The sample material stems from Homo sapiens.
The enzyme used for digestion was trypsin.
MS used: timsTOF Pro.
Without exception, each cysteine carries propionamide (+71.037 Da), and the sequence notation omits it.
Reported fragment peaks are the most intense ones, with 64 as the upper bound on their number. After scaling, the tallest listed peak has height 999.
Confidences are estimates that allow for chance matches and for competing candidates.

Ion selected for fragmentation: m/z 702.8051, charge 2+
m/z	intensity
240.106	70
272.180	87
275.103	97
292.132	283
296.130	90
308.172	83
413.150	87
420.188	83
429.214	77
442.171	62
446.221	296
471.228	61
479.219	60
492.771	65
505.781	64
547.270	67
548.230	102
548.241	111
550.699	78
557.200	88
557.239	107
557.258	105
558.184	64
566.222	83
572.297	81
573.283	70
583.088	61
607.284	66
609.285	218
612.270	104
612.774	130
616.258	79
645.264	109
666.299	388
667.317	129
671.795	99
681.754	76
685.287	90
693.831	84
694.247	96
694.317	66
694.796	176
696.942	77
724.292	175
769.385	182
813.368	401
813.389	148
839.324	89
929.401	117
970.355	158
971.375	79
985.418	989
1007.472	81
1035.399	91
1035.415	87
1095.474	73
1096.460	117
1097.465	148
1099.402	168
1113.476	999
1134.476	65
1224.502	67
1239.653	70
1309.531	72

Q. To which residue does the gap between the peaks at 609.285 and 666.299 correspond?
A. The residue mass of glycine (G) is 57.021, which matches the gap of 57.014.

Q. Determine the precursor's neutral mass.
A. Mass (neutral) 1403.596 Da, computed as (m/z − 1.00728) × 2.

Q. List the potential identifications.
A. YQQGDFGYCPR (confident, 99%)

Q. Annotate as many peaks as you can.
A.
y(9)	1113.476
y(8)	985.418
y(6)	813.368
y(5)	666.299
y(3)	446.221
b(2)	292.132
y(4)	609.285
y(9)-NH3 isotope	1097.465
y(10)-H2O++ isotope	612.774
y(9)-NH3	1096.460
y(9)-H2O++	548.241
y(9)++	557.239
y(10)-H2O++	612.270
b(2)-NH3	275.103
b(3)	420.188
y(9)-H2O	1095.474
y(10)-NH3	1224.502